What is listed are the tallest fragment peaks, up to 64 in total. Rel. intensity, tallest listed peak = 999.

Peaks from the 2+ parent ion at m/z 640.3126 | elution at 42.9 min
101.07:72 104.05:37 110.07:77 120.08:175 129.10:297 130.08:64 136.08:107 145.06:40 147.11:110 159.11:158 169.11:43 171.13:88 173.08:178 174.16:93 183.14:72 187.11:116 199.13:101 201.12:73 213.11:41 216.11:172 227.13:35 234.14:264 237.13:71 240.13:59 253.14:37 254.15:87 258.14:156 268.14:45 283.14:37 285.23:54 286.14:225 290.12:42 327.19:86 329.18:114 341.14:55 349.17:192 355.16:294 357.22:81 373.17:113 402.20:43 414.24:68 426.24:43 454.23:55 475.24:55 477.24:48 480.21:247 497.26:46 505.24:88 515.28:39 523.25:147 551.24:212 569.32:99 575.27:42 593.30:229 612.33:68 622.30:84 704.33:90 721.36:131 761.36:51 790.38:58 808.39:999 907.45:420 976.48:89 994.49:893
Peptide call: DGLSVSQLMDSK, 99%
Formula: C52H90N14O21S; Theoretical neutral mass: 1278.6126 Da; Matched intensity: 62%; Bond coverage: 9 of 11; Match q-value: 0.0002; Neutral mass: 1278.611 Da; Residues the ladder does not order: D1-L3
Peak annotations:
101.07,Q immonium
104.05,M immonium
129.10,y1-H2O
145.06,a2
147.11,y1
201.12,int. LS
234.14,y2
258.14,a3
286.14,b3
329.18,int. SQL
349.17,y3
355.16,b4-H2O
373.17,b4
402.20,int. SVSQ
454.23,y8^2
480.21,y4
593.30,y5
704.33,y6-NH3
721.36,y6
790.38,y7-H2O
808.39,y7
907.45,y8
976.48,y9-H2O
994.49,y9

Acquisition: The peptides result from digestion with trypsin.